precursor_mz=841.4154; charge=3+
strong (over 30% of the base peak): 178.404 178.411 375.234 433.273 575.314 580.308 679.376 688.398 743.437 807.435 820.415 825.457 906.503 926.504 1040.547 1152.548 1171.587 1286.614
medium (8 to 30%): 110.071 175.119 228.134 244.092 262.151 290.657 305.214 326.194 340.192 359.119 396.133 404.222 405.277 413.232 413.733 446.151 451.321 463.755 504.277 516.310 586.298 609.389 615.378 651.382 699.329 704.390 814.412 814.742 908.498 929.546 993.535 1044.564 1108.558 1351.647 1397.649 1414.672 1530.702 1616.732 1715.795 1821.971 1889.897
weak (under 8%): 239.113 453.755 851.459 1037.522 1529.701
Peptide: (+304.21)-QM(+15.99)VQVSDQDMNTHLAEISR (confident, 99%)
Modified residues: a TMTpro tag on the N-terminus and oxidation on M2
Formula: C97[13C]7H173N29[15N]2O37S2
Theoretical neutral mass: 2521.2226 Da
Mass error: +0.7 ppm
Cleavages seen: 18 of 18
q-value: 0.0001
Protein match: Plexin-B2 (PLXNB2, O15031)
Residues whose order the peaks leave open: none
Peak assignments:
* 175.12 = y1
* 262.15 = y2
* 375.23 = y3
* 504.28 = y4
* 575.31 = y5
* 688.40 = y6
* 825.46 = y7
* 413.23 = y7++
* 926.50 = y8
* 463.76 = y8++
* 1040.55 = y9
* 1171.59 = y10
* 586.30 = y10++
* 1286.61 = y11
* 1414.67 = y12
* 1529.70 = y13
* 1616.73 = y14
* 1715.80 = y15
* 433.27 = b1
* 580.31 = b2
* 679.38 = b3
* 807.44 = b4
* 906.50 = b5
* 993.54 = b6
* 1108.56 = b7
* 1351.65 = b9
* 908.50 = y8-H2O
* 1397.65 = y12-NH3
* 699.33 = y12-NH3++
* 516.31 = b2-CH4SO
* 615.38 = b3-CH4SO
* 743.44 = b4-CH4SO
* 1044.56 = b7-CH4SO
* 405.28 = a1
* 651.38 = a3
* 228.13 = internal-VQ
* 239.11 = internal-TH
* 244.09 = internal-DQ
* 359.12 = internal-DQD
* 446.15 = internal-SDQD
* 110.07 = immonium H
* 305.21 = intact tag
* 413.73 = y7++ M+1

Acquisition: Sample source (organism): Homo sapiens. Proteolytic enzyme: trypsin. The spectra come from Orbitrap Fusion Lumos, and fragmentation was by HCD.